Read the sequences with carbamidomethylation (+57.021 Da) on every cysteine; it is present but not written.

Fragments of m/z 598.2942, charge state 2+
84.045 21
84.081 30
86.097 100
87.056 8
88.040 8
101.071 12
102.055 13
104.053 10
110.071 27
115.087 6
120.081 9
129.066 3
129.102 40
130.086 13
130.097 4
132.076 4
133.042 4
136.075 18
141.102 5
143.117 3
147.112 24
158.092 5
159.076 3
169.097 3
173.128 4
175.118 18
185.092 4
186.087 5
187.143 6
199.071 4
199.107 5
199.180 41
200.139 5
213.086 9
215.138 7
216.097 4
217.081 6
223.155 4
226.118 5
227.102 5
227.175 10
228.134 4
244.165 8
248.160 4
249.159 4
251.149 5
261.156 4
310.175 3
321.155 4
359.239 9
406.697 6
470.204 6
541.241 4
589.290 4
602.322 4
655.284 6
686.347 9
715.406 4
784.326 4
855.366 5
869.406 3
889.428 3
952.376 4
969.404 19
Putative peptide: LINAENACYK (confidence 0.99)
Error: +3.0 ppm | Species: Sparus aurata | Measured neutral mass: 1194.574 Da | Residues whose order the peaks leave open: none
Fragment assignments:
84.045 21 imm E-H2O
84.081 30 imm K-NH3
86.097 100 imm L/I
87.056 8 imm N
88.040 8 unknown
101.071 12 unknown
102.055 13 imm E
104.053 10 unknown
110.071 27 unknown
115.087 6 unknown
120.081 9 unknown
129.066 3 unknown
129.102 40 y1-H2O
130.086 13 y1-NH3
130.097 4 unknown
132.076 4 unknown
133.042 4 imm C(cam)
136.075 18 imm Y
141.102 5 unknown
143.117 3 unknown
147.112 24 y1
158.092 5 internal-NA-CO
159.076 3 unknown
169.097 3 unknown
173.128 4 unknown
175.118 18 unknown
185.092 4 unknown
186.087 5 internal-NA
187.143 6 unknown
199.071 4 unknown
199.107 5 unknown
199.180 41 a2
200.139 5 internal-IN-CO
213.086 9 unknown
215.138 7 unknown
216.097 4 unknown
217.081 6 unknown
223.155 4 unknown
226.118 5 unknown
227.102 5 unknown
227.175 10 b2
228.134 4 internal-IN
244.165 8 unknown
248.160 4 unknown
249.159 4 unknown
251.149 5 unknown
261.156 4 unknown
310.175 3 y2
321.155 4 unknown
359.239 9 unknown
406.697 6 unknown
470.204 6 y3
541.241 4 y4
589.290 4 p-H2O(2+)
602.322 4 unknown
655.284 6 y5
686.347 9 unknown
715.406 4 unknown
784.326 4 y6
855.366 5 y7
869.406 3 unknown
889.428 3 unknown
952.376 4 y8-NH3
969.404 19 y8

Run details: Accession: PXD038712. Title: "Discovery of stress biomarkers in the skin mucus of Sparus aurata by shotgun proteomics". Organism of origin: Sparus aurata. Sample details: material: skin mucus; treatment: hypoxia. The peptides result from digestion with trypsin. Analysis was carried out on Q Exactive.